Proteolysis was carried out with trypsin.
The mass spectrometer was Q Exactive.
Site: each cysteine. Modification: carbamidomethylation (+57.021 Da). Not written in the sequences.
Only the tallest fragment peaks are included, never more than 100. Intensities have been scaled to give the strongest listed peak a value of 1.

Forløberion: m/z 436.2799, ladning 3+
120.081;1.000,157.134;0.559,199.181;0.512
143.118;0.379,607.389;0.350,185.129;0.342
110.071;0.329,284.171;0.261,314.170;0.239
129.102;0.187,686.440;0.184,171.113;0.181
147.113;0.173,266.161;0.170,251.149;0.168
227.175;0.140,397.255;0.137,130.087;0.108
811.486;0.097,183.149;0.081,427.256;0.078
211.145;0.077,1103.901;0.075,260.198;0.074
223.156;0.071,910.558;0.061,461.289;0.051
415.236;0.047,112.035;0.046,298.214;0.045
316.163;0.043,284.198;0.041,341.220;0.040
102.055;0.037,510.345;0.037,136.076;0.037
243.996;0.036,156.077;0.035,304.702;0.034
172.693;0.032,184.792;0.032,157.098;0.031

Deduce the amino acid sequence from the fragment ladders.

For precursor m/z 436.2799 and charge 3+: neutral mass 1305.818 Da.

With water plus a proton (19.018) as the starting point, the y ladder from the C-terminus reads:
y1 147.113: +128.095 = K
y2 284.171: +137.058 = H
y3 397.255: +113.084 = L/I
y4 510.345: +113.090 = L/I
y5 607.389: +97.044 = P
y7 811.486: +204.097 = a mass that would fit F + G
The whole peptide (MH+) lies 495.34 above the last y ion, matching a stretch that the mass alone does not identify

b ions: N-terminus first, starting mass one proton (1.007):
b2 227.175: +226.168 = a gap consistent with L/I + L/I
b3 298.214: +71.039 = A
b ion 910.558: +612.344 = a stretch that the mass alone does not identify
Whole peptide (MH+, less water) minus the last b ion: 378.26 = a stretch that the mass alone does not identify

Between the cleavages of b 298.214 and y 811.486, by the precursor mass: 198.13 = a gap consistent with V + V

Reading, N- to C-terminus: [226.168]A[198.13][204.097]PLLHK (unresolved stretches are given as masses). Each L may be isoleucine.

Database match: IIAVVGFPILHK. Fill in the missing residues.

- II: calculated 226.168, observed 226.168
- VV: calculated 198.137, observed 198.13
- GF: calculated 204.090, observed 204.097
The whole peptide comes to 1305.817 Da, against 1305.818 measured.

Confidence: 0.99
Fragment assignments:
immonium F: 120.081
IA-CO internal: 157.134
a_2: 199.181
AV-CO internal: 143.118
y_5: 607.389
IA internal: 185.129
immonium H: 110.071
y_2: 284.171
y_1-H2O: 129.102
AV internal: 171.113
y_1: 147.113
y_2-H2O: 266.161
LH internal: 251.149
b_2: 227.175
y_3: 397.255
y_1-NH3: 130.087
y_7: 811.486
PI-CO internal: 183.149
PI internal: 211.145
LH-CO internal: 223.156
b_9: 910.558
PILH internal: 461.289
GFPI internal: 415.236
b_3: 298.214
IAV internal: 284.198
y_4: 510.345
VG internal: 157.098